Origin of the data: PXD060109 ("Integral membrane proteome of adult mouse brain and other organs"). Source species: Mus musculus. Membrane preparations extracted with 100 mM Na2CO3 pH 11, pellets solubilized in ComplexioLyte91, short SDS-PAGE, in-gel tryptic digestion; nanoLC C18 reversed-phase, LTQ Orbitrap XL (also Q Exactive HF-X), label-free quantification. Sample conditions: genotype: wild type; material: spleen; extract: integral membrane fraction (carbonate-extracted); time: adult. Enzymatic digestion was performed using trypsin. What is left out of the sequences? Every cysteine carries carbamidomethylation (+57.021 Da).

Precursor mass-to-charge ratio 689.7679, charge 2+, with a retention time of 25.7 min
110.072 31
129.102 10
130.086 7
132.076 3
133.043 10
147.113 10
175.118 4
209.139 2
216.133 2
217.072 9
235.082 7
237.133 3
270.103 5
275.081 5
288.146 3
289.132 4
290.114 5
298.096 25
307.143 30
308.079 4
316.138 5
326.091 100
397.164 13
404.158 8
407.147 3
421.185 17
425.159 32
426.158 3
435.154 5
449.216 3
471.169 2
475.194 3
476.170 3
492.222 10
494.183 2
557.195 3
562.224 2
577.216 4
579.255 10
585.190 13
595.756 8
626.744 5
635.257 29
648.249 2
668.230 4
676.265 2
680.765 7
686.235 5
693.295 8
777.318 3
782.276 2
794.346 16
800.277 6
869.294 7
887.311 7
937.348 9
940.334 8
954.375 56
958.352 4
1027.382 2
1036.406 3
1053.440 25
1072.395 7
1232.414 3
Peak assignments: y1 +K (147.113); y2 +C (307.143); y3 +N (421.185); y4 +A (492.222); y5 +S (579.255); y6 +N (693.295); y7 +T (794.346); y8 +C (954.375); y9 +V (1053.440); y10(2+) +H (595.756); b2 +(fo)-CH (326.091); b3 +V (425.159); b4 +C (585.190); b5 +T (686.235); b6 +N (800.277); b7 +S (887.311); b8 +A (958.352); b9 +N (1072.395); b10 +C (1232.414); y1-H2O (129.102); y1-NH3 (130.086); y2-H2O (289.132); y2-NH3 (290.114); y3-NH3 (404.158); y4-NH3 (475.194); y5-NH3 (562.224); y6-NH3 (676.265); y7-NH3 (777.318); y8-NH3 (937.348); y9-NH3 (1036.406); b2-H2O (308.079); b3-H2O (407.147); b5-H2O (668.230); b6-H2O (782.276); b7-H2O (869.294); b7-H2O(2+) (435.154); b8-H2O (940.334); b8-NH3(2+) (471.169); a2 (298.096); a3 (397.164); a4 (557.195); precursor-H2O(2+) (680.765); internal HV-CO (209.139); internal HV (237.133); internal NC (275.081); immonium H (110.072); immonium C(cam) (133.043)
Candidates: {"(fo)-CHVCTNSANCK": "90%"}
Molecular formula: C51H83N19O20S3 | Calculated monoisotopic mass: 1377.5224 Da | Error: -0.8 ppm | Matched intensity: 86% | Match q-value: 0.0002 | Measured neutral mass: 1377.521 Da | Order not shown by the fragments: none